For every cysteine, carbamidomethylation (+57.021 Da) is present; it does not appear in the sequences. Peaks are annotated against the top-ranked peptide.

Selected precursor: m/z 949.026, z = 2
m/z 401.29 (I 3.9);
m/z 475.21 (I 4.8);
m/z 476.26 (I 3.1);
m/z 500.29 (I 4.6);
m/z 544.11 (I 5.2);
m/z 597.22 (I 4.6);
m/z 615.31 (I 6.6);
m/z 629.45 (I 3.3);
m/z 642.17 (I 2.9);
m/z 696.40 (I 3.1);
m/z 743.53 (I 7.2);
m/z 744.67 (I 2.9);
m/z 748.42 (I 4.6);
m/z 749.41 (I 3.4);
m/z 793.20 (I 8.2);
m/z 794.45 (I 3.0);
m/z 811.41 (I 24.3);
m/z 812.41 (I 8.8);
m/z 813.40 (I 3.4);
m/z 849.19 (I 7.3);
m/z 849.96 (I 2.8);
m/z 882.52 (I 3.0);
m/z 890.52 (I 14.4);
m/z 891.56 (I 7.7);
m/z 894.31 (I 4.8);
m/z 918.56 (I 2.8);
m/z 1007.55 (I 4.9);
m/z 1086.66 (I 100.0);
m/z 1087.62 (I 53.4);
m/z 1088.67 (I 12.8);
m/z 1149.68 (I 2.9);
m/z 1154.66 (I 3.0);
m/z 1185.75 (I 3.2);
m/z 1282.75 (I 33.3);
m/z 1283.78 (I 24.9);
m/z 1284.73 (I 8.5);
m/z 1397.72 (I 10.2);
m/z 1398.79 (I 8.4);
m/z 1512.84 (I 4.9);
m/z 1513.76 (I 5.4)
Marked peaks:
  401.29 y3 +IIR
  629.45 y5 +EV
  743.53 y6 +N
  890.52 y7 +F
  1086.66 y9 +PV
  1185.75 y10 +V
  1282.75 y11 +P
  1512.84 y13 +DD
  849.19 y15++ +LA
  615.31 b6
  811.41 b8 +PV
  1007.55 b10 +PV
  1154.66 b11 +F
  597.22 b6-H2O
  794.45 b8-NH3
  1397.72 b13 or y12
  744.67 y6 isotope
  812.41 b8 isotope
  891.56 y7 isotope
  1087.62 y9 isotope
  1283.78 y11 isotope
  1513.76 y13 isotope
Candidate peptides:
1. SLLADDPVPVFNEVIIR (0.99)
PTMs: none
Molecular formula: C87H141N21O26
Theoretical neutral mass: 1896.0357 Da
Intensity explained: 79%
Cleavages seen: 9 of 16
Species: Trypanosoma cruzi
Measured neutral mass: 1896.037 Da

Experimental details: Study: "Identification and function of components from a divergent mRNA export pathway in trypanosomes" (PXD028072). Biological source: Trypanosoma cruzi Dm28c. Experimental condition: strain: Dm28c; genotype: wild type. The proteins underwent trypsin digestion. Acquisition was done on LTQ Orbitrap XL ETD. Fragments were measured at unit resolution, so match them within 0.5 m/z.